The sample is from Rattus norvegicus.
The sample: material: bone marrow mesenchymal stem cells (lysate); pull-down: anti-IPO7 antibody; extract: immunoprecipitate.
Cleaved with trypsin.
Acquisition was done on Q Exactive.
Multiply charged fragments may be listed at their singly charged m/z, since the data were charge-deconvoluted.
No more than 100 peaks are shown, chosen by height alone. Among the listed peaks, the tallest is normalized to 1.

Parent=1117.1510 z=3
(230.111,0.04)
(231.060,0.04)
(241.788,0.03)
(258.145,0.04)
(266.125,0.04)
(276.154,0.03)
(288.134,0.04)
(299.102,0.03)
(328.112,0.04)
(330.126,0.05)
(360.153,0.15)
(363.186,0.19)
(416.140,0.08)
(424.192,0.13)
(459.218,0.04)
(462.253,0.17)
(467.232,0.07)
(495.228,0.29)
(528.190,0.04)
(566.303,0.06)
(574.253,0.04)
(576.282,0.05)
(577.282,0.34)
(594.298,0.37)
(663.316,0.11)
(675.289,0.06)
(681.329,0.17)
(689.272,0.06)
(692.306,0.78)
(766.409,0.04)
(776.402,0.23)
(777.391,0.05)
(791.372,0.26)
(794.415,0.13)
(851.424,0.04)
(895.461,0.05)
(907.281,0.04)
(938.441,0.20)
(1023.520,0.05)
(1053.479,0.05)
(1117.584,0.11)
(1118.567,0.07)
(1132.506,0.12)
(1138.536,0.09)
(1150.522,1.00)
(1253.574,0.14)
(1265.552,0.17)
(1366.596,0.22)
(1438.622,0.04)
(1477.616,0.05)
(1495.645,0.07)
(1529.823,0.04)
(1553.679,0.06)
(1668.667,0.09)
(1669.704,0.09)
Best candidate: ASAGHAVSITQDDGGADDWETDPDFVN(deam)DVSEK 0.99
PTMs: deamidation on N27
Calculated mass: 3348.4178 Da
Intensity explained: 89%
Backbone bonds with an ion: 23 of 31
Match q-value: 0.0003
Protein: Src substrate cortactin (Cttn, Q66HL2)
Species: Rattus norvegicus
Ions assigned:
m/z 230.111: b3
m/z 231.060: int(DD)
m/z 258.145: y2-H2O
m/z 266.125: int(AGH)
m/z 276.154: y2
m/z 328.112: int(DPD)
m/z 330.126: int(VN(deam)D)
m/z 360.153: int(PDF)
m/z 363.186: y3
m/z 416.140: int(QDDG)
m/z 424.192: b5
m/z 462.253: y4
m/z 467.232: a6
m/z 495.228: b6
m/z 566.303: a7
m/z 574.253: int(PDFVN(deam))
m/z 576.282: b7-H2O
m/z 577.282: y5
m/z 594.298: b7
m/z 663.316: b8-H2O
m/z 675.289: y6-NH3
m/z 681.329: b8
m/z 689.272: int(PDFVN(deam)D)
m/z 692.306: y6
m/z 776.402: b9-H2O
m/z 791.372: y7
m/z 794.415: b9
m/z 895.461: b10
m/z 938.441: y8
m/z 1023.520: b11
m/z 1053.479: y9
m/z 1132.506: y10-H2O
m/z 1138.536: b12
m/z 1150.522: y10
m/z 1253.574: b13
m/z 1265.552: y11
m/z 1366.596: y12
m/z 1477.616: y13-H2O
m/z 1495.645: y13
m/z 1553.679: b17